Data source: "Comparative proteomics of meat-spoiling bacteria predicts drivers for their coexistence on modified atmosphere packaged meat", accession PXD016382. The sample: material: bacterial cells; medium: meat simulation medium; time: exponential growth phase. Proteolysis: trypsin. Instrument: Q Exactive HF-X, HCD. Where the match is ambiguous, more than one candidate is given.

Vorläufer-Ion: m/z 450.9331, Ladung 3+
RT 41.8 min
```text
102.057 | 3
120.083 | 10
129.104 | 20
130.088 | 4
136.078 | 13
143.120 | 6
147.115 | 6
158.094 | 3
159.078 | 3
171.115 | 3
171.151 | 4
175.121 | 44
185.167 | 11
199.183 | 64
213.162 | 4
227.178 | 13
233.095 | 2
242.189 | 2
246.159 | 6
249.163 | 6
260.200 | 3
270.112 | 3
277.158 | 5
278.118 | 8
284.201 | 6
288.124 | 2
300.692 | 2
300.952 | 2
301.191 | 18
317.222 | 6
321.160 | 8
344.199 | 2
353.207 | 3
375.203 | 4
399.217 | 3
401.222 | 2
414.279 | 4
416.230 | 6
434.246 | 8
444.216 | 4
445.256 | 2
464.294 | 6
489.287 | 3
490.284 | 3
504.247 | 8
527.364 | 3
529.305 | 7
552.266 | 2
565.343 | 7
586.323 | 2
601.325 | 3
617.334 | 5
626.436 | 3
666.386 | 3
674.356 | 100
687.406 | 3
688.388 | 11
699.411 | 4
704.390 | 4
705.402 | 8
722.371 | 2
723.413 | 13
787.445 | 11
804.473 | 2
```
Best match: IKASEVGTTFGIK, probability 99%
Precursor mass error: +16.3 ppm; Bond coverage: 9 of 12; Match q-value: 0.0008; Order taken from the database: I1-K2, A3-E5
Peak annotations: 102.057: immonium E | 120.083: immonium F | 129.104: y(1)-H2O | 130.088: y(1)-NH3 | 147.115: y(1) | 242.189: b(2) | 260.200: y(2) | 317.222: y(3) | 353.207: y(7)-H2O(2+) | 445.256: prec-NH3(3+) | 464.294: y(4) | 529.305: b(5) | 565.343: y(5) | 666.386: y(6) | 705.402: y(7)-H2O | 723.413: y(7) | 804.473: y(8)-H2O